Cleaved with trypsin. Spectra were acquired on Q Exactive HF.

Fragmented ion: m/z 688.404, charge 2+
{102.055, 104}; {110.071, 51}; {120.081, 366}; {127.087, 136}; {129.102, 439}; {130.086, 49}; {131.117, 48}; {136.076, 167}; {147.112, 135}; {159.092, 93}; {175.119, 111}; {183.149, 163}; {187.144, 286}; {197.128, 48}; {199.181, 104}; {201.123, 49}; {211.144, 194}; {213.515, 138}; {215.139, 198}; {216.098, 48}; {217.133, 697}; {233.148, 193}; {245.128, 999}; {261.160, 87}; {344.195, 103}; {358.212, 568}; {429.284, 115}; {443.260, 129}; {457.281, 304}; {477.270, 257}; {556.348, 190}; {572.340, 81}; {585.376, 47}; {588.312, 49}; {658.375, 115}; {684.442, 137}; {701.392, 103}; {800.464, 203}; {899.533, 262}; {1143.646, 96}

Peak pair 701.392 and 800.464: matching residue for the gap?
The match is valine (V): gap 99.072, residue mass 99.068.

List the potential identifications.
TNKPLFVVPFLT
Confidence: near certain, 98%

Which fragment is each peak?
y1-H2O 102.055; F immonium 120.081; y2-H2O 215.139; b2 216.098; y2 233.148; b3 344.195; int PLF 358.212; int PLFV 457.281; y4 477.270; int PLFVV 556.348; b10(2+) 572.340; b6 701.392; b7 800.464; b8 899.533; b10 1143.646

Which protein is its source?
Peptidase C45 hydrolase domain-containing protein (DPMN_079919, A0A9D3YT03), residues 383 to 394.

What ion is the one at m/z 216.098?
The signal at m/z 216.098 corresponds to b2, namely the first 2 residues (TN), charge 1+.

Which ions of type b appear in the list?
b2, b3, b6, b7, b8 and b10.

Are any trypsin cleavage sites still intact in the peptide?
No.